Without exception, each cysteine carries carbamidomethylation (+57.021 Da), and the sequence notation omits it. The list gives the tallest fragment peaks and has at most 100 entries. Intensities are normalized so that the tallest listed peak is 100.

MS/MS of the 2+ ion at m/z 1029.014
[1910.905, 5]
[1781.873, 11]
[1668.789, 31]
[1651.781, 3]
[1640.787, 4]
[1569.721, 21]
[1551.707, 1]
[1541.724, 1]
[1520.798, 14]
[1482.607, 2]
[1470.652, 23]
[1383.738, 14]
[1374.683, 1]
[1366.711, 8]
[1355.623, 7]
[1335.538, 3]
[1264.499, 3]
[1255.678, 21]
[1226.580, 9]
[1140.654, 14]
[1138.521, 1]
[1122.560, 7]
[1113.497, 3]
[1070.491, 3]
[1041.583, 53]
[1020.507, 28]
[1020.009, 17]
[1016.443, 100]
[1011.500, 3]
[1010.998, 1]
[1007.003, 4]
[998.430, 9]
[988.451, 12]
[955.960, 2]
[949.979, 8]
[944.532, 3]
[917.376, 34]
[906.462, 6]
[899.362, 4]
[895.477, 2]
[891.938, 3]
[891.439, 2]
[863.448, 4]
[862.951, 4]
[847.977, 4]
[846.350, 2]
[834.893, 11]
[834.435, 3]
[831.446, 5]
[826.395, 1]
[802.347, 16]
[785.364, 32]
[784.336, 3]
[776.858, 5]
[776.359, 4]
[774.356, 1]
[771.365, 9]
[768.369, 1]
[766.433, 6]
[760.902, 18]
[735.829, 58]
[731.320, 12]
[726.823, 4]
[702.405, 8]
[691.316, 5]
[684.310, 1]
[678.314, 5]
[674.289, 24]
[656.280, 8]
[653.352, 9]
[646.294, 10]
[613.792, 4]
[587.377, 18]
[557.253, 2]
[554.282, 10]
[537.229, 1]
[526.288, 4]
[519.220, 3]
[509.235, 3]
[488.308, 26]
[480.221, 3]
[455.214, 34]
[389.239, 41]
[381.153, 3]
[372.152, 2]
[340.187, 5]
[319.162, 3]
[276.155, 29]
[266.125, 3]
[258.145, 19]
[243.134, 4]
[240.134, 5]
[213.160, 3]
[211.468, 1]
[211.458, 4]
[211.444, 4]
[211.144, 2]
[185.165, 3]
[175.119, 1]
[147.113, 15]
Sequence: TGSSGFHQDVPLEDVVIEK
Assignment confidence: very high, 99%
Cleavages seen: 17 of 18
Observed mass: 2056.013 Da
Labelled peaks:
  147.113 y1
  185.165 internal VI-CO
  211.144 internal PL
  213.160 internal VI
  243.134 internal LE
  258.145 y2-H2O
  266.125 internal HQ
  276.155 y2
  340.187 internal PLE
  372.152 b5-H2O
  381.153 internal HQD
  389.239 y3
  455.214 internal PLED
  480.221 internal HQDV
  488.308 y4
  509.235 a6
  519.220 b6-H2O
  537.229 b6
  554.282 internal PLEDV
  557.253 b11^2
  587.377 y5
  613.792 b12^2
  646.294 a7
  653.352 internal PLEDVV
  656.280 b7-H2O
  674.289 b7
  678.314 b13^2
  702.405 y6
  726.823 b14-H2O^2
  735.829 b14^2
  760.902 y13^2
  774.356 a8
  776.359 b15-H2O^2
  776.858 b15-H2O^2 iso1
  784.336 b8-H2O
  785.364 b15^2
  802.347 b8
  831.446 y7
  834.435 y14^2
  834.893 b16^2
  862.951 y15^2
  863.448 y15^2 iso1
  891.439 b17^2
  891.938 b17^2 iso1
  899.362 b9-H2O
  906.462 y16^2
  917.376 b9
  944.532 y8
  949.979 y17^2
  955.960 b18^2
  988.451 a10
  998.430 b10-H2O
  1016.443 b10
  1020.009 precursor-H2O^2
  1020.507 precursor-NH3^2
  1041.583 y9
  1113.497 b11
  1140.654 y10
  1226.580 b12
  1255.678 y11
  1355.623 b13
  1366.711 y12-NH3
  1383.738 y12
  1470.652 b14
  1520.798 y13
  1541.724 a15
  1551.707 b15-H2O
  1569.721 b15
  1640.787 a16
  1668.789 b16
  1781.873 b17
  1910.905 b18

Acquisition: The sample was taken from Cupriavidus necator H16. Recorded for this sample: strain: H16 (DSM 428); genome: GCA_000009285.2; material: whole cells; setting: chemostat steady state; medium: minimal medium, ammonium limitation (fructose carbon source); dilution rate: 0.25 per hour. Proteins were proteolysed with trypsin. MS/MS on Q Exactive HF, fragmentation by HCD.